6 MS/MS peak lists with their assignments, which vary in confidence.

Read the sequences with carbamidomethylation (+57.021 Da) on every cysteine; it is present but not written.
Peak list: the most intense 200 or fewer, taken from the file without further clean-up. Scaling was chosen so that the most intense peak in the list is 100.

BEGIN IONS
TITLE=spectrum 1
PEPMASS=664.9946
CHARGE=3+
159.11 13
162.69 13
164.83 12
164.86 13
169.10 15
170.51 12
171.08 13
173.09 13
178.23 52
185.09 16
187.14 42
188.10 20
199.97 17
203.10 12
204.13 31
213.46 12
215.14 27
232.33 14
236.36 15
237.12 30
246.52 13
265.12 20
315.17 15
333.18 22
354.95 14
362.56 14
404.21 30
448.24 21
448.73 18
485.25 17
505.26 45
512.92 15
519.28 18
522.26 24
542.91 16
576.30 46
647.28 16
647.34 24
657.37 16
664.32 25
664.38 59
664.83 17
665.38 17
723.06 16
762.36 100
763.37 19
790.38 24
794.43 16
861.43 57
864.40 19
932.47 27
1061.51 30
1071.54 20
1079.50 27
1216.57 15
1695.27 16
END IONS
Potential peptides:
1. Q(+0.98)MNNSAN(+0.98)LLKIVHATT(+79.97)R, probability 30%
2. Q(+0.98)MN(+0.98)NSANLLKIVHATT(+79.97)R, probability 20%
3. Q(+0.98)MNN(+0.98)SANLLKIVHATT(+79.97)R, probability 15%
4. QMNN(+0.98)S(+79.97)AN(+0.98)LLKIVHATTR, probability 10%
5. other, probability 25%
Same sequence; the site is what is uncertain.
Precursor neutral mass: 1991.962 Da
Peak assignments (best match): 333.18: y5++, 576.30: b5, 647.34: b6, 762.36: b7, 763.37: b7 iso1, 861.43: b16-H3PO4++, 932.47: y16++

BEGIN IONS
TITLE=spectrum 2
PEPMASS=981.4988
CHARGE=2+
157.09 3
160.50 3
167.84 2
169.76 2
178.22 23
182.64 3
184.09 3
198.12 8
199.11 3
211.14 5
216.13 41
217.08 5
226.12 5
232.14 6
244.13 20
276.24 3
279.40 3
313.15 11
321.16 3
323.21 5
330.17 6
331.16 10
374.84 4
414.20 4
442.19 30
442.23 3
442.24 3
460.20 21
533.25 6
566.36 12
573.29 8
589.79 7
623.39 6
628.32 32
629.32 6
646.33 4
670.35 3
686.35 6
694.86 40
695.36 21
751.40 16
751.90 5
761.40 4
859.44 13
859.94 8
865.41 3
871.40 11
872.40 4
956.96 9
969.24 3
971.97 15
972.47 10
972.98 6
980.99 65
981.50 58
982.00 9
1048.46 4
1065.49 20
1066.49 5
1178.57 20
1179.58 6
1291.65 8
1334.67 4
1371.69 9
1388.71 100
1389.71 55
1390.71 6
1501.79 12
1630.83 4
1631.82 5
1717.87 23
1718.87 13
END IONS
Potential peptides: no confident match
Precursor neutral mass: 1960.983 Da

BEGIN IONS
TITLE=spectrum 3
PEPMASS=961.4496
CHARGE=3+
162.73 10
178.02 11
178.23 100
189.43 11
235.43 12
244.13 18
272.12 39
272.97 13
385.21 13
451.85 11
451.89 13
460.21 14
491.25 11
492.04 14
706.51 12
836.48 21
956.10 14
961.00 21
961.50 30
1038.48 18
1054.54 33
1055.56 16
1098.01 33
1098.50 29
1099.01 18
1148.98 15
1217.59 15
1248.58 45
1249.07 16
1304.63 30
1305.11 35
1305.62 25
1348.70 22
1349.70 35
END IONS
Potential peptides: not identified
Precursor neutral mass: 2881.327 Da

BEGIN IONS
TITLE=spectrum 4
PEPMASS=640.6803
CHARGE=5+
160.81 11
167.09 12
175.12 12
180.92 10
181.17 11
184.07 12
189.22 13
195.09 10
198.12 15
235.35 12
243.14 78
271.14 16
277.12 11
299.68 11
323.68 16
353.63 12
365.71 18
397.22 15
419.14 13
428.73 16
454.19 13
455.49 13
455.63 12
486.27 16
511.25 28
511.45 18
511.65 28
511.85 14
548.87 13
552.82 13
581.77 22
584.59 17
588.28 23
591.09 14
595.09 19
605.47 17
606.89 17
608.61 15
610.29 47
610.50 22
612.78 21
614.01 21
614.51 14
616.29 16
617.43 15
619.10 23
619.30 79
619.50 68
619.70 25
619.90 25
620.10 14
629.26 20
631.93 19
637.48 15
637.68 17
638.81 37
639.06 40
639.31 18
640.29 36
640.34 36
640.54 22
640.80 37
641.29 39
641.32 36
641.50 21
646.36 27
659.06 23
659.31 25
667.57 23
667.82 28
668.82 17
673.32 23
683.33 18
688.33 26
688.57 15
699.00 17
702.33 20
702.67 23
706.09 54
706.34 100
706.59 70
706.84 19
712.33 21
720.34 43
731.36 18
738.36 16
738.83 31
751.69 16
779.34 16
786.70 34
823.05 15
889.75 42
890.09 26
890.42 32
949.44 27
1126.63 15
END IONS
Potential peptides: no confident match
Precursor neutral mass: 3198.365 Da

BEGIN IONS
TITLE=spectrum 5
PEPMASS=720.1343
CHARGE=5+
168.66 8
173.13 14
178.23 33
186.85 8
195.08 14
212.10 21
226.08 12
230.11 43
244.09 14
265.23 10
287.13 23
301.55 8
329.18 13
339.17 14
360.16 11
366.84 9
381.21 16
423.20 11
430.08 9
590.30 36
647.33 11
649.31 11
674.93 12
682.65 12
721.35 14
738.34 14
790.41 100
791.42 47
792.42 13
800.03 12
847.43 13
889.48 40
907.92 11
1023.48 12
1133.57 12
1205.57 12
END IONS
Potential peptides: no reliable match
Precursor neutral mass: 3595.635 Da

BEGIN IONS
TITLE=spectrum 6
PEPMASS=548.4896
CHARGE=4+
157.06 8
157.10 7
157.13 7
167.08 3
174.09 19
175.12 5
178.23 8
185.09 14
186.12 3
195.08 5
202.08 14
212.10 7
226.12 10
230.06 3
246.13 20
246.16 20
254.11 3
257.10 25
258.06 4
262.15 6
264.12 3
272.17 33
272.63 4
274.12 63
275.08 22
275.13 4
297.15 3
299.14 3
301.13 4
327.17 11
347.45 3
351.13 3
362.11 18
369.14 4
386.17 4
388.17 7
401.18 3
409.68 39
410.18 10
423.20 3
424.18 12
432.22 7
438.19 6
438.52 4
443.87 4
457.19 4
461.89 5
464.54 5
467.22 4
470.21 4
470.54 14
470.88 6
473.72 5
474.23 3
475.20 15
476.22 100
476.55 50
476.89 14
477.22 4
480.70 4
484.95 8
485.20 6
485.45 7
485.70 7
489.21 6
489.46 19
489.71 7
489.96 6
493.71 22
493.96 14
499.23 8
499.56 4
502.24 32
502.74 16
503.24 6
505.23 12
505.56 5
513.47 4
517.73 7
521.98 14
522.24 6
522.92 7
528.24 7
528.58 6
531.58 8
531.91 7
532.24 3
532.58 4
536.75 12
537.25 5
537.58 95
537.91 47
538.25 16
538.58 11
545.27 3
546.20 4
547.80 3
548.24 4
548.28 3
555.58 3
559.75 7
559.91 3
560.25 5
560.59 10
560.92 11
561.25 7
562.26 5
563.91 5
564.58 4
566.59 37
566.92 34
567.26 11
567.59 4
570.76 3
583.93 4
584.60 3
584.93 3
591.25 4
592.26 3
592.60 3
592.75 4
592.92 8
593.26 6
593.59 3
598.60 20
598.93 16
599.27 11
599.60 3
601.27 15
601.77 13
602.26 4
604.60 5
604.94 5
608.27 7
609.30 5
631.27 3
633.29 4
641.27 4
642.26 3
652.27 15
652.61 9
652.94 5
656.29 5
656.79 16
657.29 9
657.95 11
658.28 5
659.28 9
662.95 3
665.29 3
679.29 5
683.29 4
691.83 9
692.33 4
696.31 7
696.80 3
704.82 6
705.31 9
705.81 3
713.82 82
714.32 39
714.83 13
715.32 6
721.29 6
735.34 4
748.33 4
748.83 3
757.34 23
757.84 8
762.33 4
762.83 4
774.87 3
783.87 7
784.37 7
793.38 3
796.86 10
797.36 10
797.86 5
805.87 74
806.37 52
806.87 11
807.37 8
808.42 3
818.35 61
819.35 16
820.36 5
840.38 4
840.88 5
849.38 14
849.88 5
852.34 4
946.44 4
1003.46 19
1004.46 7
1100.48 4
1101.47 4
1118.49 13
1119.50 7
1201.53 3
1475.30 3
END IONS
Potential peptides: no peptide assigned
Precursor neutral mass: 2189.929 Da

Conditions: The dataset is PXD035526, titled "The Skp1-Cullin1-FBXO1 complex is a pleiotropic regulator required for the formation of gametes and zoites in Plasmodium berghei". The sample was taken from Plasmodium berghei anka. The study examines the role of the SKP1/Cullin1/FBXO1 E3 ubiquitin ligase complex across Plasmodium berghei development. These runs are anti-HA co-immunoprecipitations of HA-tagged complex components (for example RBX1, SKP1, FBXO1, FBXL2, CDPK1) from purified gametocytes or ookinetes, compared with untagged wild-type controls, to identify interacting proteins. MS2 resolution: low (0.5 m/z tolerance).